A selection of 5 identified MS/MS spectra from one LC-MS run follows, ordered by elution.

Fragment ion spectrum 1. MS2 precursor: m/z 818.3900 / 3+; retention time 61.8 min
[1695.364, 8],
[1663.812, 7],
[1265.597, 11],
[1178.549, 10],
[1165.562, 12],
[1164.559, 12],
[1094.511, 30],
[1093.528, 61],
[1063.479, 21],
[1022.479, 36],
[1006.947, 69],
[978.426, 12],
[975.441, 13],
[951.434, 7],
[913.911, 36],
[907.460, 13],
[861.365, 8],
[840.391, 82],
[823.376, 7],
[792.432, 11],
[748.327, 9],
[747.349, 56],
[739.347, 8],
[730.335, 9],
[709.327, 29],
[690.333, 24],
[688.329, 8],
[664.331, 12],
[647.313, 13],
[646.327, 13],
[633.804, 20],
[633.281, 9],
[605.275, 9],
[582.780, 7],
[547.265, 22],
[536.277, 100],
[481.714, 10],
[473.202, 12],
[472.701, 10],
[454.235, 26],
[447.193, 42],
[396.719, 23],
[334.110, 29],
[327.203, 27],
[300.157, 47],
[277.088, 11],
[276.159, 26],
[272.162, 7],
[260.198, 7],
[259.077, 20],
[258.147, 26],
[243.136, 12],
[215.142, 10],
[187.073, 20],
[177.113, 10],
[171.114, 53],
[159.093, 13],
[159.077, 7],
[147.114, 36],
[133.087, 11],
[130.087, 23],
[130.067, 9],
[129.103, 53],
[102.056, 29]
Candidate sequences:
1. AKKLGEM[+15.9949]WNNTAADDKQPYEK	good, 90%
Explained intensity: 80%
Backbone bonds with an ion: 17 of 20
From protein: High mobility group protein B1 (HMGB1, P09429)
Position in protein: 126-146
Fragment ions: 102.056 immonium E, 129.103 y1-H2O, 130.067 y2-NH3++, 130.087 y1-NH3, 147.114 y1, 159.077 int. GE-CO, 159.093 immonium W, 171.114 int. LG, 187.073 int. GE, 258.147 y2-H2O, 259.077 int. EM[+15.9949]-H2O, 276.159 y2, 277.088 int. EM[+15.9949], 300.157 int. LGE, 334.110 int. GEM[+15.9949], 396.719 y6++, 447.193 int. LGEM[+15.9949], 454.235 y7++, 536.277 y4, 547.265 y9++, 582.780 y10++, 646.327 y5-H2O, 647.313 y5-NH3, 664.331 y5, 690.333 y12++, 709.327 y18+++, 747.349 y13++, 792.432 y6, 840.391 y14++, 907.460 y7, 913.911 y15++, 978.426 y16++, 1006.947 y17++, 1022.479 y8, 1063.479 y18++, 1093.528 y9, 1164.559 y10, 1165.562 y10 isotope, 1265.597 y11

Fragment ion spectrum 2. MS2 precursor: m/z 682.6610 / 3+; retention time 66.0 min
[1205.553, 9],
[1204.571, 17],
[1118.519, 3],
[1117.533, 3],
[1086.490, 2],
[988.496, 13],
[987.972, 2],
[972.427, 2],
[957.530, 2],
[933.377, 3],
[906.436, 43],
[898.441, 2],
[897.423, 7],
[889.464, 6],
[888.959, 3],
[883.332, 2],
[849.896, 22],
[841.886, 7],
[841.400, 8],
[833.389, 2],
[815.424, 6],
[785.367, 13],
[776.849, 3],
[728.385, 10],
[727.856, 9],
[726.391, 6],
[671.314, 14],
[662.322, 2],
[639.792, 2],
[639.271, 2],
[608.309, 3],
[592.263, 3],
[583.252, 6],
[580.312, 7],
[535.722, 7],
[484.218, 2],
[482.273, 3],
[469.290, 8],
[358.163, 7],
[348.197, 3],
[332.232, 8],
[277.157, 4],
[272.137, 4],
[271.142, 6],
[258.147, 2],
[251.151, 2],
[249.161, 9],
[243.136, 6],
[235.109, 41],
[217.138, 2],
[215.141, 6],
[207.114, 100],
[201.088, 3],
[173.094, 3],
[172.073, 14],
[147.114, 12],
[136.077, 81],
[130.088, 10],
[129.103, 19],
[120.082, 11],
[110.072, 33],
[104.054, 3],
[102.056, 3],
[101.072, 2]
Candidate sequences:
1. AYLEDLHSEFDEQHGKK	firm, 99%
Explained intensity: 81%
Backbone bonds with an ion: 14 of 16
From protein: Vesicle-trafficking protein SEC22b (SEC22B, O75396)
Position in protein: 86-102
Fragment ions: 101.072 immonium Q, 102.056 immonium E, 110.072 immonium H, 120.082 immonium F, 129.103 y1-H2O, 130.088 y1-NH3, 136.077 immonium Y, 147.114 y1, 207.114 a2, 215.141 int. LE-CO, 235.109 b2, 243.136 int. LE, 249.161 int. YL-CO, 251.151 int. LH, 277.157 int. YL, 332.232 y3, 348.197 b3, 358.163 int. LED, 469.290 y4, 580.312 y5-NH3, 592.263 b5, 671.314 y11++, 726.391 y6, 727.856 y12++, 776.849 y13-NH3++, 785.367 y13++, 849.896 y14++, 897.423 y15-H2O++, 906.436 y15++, 987.972 y16++, 988.496 y8, 1117.533 y9, 1204.571 y10, 1205.553 b10

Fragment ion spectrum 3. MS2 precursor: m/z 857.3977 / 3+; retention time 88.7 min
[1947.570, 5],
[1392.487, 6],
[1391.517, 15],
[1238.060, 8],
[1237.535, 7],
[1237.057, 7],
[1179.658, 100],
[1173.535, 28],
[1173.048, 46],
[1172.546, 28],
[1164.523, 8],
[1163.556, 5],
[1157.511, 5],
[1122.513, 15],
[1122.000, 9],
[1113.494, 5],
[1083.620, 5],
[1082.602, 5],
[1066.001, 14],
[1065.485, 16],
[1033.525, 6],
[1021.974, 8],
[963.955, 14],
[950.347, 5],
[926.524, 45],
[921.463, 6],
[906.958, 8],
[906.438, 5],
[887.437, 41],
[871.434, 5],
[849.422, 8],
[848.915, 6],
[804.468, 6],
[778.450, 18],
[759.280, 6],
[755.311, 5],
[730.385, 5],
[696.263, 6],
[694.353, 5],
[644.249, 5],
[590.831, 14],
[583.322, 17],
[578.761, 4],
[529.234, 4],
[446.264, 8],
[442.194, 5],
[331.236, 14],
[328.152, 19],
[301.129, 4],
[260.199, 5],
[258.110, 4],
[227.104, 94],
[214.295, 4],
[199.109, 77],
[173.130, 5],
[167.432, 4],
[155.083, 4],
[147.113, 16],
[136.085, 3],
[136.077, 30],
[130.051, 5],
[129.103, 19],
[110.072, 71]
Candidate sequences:
1. PETNSDDAC[+57.0215]TYHPGVPVFHDALK	firm, 99%
Explained intensity: 70%
Backbone bonds with an ion: 16 of 22
From protein: Cysteine and histidine-rich domain-containing protein 1 (CHORDC1, Q9UHD1)
Position in protein: 16-38
Fragment ions: 110.072 immonium H, 129.103 y1-H2O, 136.077 immonium Y, 147.113 y1, 155.083 int. PG, 199.109 a2, 227.104 b2, 260.199 y2, 301.129 int. YH, 328.152 b3, 331.236 y3, 442.194 b4, 446.264 y4, 529.234 b5, 583.322 y5, 644.249 b6, 696.263 b12++, 730.385 y6, 759.280 b7, 906.438 y16++, 926.524 y8, 963.955 y17++, 1082.602 y10, 1113.494 y20-NH3++, 1122.000 y20++, 1172.546 y21++, 1173.048 y21++ isotope, 1179.658 y11, 1237.057 y22++, 1391.517 b12

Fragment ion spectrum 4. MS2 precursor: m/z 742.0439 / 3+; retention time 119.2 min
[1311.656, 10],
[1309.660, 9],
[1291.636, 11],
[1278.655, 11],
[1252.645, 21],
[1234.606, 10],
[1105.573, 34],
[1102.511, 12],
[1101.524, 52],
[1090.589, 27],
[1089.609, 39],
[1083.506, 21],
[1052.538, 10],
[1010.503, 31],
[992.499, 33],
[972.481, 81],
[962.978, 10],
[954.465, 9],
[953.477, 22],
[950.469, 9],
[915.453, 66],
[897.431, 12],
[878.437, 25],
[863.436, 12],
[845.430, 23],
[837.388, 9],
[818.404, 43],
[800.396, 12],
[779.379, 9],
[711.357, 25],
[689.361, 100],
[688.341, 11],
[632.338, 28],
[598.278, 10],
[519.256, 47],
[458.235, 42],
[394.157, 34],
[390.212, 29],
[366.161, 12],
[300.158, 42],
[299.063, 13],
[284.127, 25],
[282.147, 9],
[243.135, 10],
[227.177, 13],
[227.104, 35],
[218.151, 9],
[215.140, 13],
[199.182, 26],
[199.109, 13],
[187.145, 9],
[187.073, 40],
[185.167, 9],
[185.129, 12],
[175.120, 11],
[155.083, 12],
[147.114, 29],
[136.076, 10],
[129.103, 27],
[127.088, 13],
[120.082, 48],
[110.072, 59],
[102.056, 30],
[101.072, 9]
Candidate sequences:
1. EGILGQHQFLEGPEGIENTR	good, 90%
Explained intensity: 73%
Backbone bonds with an ion: 13 of 19
Fragment ions: 101.072 immonium Q, 102.056 a1, 110.072 immonium H, 120.082 immonium F, 127.088 int. GP-CO, 155.083 int. GP, 175.120 y1, 187.073 b2, 199.109 int. PE-CO, 199.182 int. IL-CO, 215.140 int. LE-CO, 227.104 int. PE, 227.177 int. IL, 243.135 int. LE, 282.147 b3-H2O, 284.127 int. EGP, 300.158 b3, 390.212 y3, 458.235 y8++, 519.256 y4, 632.338 y5, 689.361 y6, 800.396 y7-H2O, 818.404 y7, 845.430 b8-H2O, 863.436 b8, 915.453 y8, 954.465 y9-H2O, 962.978 y17++, 972.481 y9, 992.499 b9-H2O, 1010.503 b9, 1083.506 y10-H2O, 1101.524 y10, 1105.573 b10-H2O, 1252.645 b11, 1291.636 b12-H2O, 1309.660 b12

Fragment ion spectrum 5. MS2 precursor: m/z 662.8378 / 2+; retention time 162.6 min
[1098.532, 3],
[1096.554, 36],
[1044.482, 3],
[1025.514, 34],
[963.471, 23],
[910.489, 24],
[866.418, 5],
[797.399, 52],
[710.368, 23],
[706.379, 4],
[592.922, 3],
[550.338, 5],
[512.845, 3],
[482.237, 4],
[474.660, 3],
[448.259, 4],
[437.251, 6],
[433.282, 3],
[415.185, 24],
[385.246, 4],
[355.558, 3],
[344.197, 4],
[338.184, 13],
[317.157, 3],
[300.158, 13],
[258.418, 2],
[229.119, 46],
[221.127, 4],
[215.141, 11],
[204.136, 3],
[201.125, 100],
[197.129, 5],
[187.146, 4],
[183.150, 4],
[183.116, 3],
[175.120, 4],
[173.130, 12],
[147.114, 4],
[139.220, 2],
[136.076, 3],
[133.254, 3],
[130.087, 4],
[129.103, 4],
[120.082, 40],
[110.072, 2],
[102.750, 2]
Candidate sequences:
1. DLADLSC[+57.0215]LVYR	firm, 99%
Explained intensity: 68%
Backbone bonds with an ion: 9 of 10
From protein: Enhancer of rudimentary homolog (ERH, P84090)
Position in protein: 63-73
Fragment ions: 136.076 immonium Y, 175.120 y1, 201.125 a2, 229.119 b2, 300.158 b3, 338.184 y2, 415.185 b4, 437.251 y3, 550.338 y4, 710.368 y5, 797.399 y6, 910.489 y7, 1025.514 y8, 1096.554 y9

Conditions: The sample was obtained from Homo sapiens. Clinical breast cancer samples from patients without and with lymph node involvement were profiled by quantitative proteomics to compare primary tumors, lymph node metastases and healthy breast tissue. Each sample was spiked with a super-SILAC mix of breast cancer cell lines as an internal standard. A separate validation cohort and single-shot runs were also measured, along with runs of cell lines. Conditions of this sample: material: cell line. Ions fragmented via HCD.